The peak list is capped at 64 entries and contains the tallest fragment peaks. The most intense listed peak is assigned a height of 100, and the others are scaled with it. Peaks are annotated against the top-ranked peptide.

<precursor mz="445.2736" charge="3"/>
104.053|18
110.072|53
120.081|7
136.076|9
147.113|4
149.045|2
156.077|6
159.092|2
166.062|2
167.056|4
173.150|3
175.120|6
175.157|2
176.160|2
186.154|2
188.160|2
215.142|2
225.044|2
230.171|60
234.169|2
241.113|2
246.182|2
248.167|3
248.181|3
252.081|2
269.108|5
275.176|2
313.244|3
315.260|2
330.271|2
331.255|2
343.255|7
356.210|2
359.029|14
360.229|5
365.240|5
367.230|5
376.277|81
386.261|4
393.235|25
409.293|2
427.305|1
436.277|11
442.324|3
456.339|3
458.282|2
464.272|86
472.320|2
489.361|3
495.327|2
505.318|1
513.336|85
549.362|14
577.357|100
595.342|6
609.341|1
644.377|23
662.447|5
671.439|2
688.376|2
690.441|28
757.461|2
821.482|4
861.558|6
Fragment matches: 376.277 (y1 +K[TMT6plex]); 513.336 (y2 +H); 644.377 (y3 +M); 757.461 (y4 +I); 393.235 (b1 +[TMT6plex]-Y); 464.272 (b2 +A); 577.357 (b3 +L); 690.441 (b4 +I); 821.482 (b5 +M); 495.327 (y2-H2O); 365.240 (a1); 436.277 (a2); 549.362 (a3); 662.447 (a4); 241.113 (int MH-CO); 269.108 (int MH); 104.053 (Imm-M); 110.072 (Imm-H); 136.076 (Imm-Y); 230.171 (tag ion)
Leading candidate: [TMT6plex]-YALIMHK[TMT6plex]
How sure: 99%
Runners-up: nothing close
Modified residues: a TMT 6/10/11-plex tag on the N-terminus and a TMT 6/10/11-plex tag on K7; Calculated monoisotopic mass: 1332.7994 Da; Error: -0.3 ppm; Explained intensity: 82%; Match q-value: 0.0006; Source protein: Zinc finger and BTB domain-containing protein 11 (ZBTB11, O95625); Residues: 582-588; Observed mass: 1332.799 Da

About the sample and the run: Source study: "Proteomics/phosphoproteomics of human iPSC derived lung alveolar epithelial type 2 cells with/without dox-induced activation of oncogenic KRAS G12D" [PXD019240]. The sample under study is from Homo sapiens. Sample conditions: strain: iPSC line with NKX2-1 GFP and SFTPC tdTomato reporters; material: iPSC-derived alveolar epithelial type 2 cells; genotype: doxycycline-inducible KRAS G12D in AAVS1; extract: whole proteome; tmt mix: doxycycline vs vehicle. Protease for the digest: trypsin. Spectra were acquired on Q Exactive HF-X. Charge deconvolution was applied to those fragments whose charge was readable.